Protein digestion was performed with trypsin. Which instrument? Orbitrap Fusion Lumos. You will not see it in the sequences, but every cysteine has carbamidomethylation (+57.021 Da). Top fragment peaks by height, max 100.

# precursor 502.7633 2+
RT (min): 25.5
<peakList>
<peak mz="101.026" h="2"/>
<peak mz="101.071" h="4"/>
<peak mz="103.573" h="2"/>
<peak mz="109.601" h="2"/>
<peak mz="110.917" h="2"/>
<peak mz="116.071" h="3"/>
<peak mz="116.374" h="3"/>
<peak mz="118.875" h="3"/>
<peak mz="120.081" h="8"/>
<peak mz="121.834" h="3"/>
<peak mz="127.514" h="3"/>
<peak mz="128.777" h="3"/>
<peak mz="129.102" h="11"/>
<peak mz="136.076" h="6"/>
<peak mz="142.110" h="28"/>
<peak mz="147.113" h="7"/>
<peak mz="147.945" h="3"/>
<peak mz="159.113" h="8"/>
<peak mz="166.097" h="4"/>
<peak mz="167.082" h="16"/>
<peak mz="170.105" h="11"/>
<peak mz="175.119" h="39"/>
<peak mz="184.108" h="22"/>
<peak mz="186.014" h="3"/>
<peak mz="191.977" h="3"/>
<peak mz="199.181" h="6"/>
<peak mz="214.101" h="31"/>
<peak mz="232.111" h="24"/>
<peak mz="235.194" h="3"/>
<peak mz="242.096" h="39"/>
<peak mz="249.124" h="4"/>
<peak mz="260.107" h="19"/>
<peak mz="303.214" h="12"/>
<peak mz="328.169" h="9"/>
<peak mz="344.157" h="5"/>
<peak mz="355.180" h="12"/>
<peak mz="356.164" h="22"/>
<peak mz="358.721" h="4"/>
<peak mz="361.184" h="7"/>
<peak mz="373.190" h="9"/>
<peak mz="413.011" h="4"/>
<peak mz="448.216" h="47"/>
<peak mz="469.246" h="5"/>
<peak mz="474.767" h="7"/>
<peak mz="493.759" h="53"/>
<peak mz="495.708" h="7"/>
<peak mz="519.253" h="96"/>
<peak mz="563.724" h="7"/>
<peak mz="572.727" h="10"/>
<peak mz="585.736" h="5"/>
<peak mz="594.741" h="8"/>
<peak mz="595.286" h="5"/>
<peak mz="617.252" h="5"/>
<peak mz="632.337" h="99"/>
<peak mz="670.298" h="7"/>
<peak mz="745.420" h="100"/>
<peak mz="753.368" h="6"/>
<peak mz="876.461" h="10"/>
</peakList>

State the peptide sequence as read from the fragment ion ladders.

Converting the precursor at m/z 502.7633 (2+) to neutral mass gives 1003.512 Da.

y series, C-terminal residue first, counted from water plus a proton (19.018):
y1 175.119: +156.101 = R
y? 361.184: +186.065 = possibly W, or A + D, or E + G (order not shown)
y? 448.216: +87.032 = S
y? 519.253: +71.037 = A
y? 632.337: +113.084 = L/I
y? 745.420: +113.083 = L/I
y? 876.461: +131.041 = M
Delta (MH+ - last y): 128.06 = Q

b-ion series, N-terminus onward, starting at 1.007 (a proton):
b2 260.107: +259.100 = possibly C(+57.02) + V, or M + Q (order not shown)
b3 373.190: +113.083 = L/I

The steps fix QMLLAS<186.065>R, where a mass stands for residues that they leave open. Leu and Ile weigh the same, so both are written L.

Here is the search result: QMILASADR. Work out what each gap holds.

186.065 = AD (calculated 186.064)
Calculated mass 1003.512 Da; observed 1003.512 Da.

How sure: 0.99
Peak annotations: 745.420 is y7; 632.337 is y6; 519.253 is y5; 493.759 is precursor-18^2; 448.216 is y4; 175.119 is y1; 242.096 is b2-18; 232.111 is a2; 356.164 is b3-17; 260.107 is b2; 355.180 is b3-18; 876.461 is y8; 373.190 is b3; 361.184 is y3; 344.157 is y3-17; 469.246 is b4-17; 101.071 is a1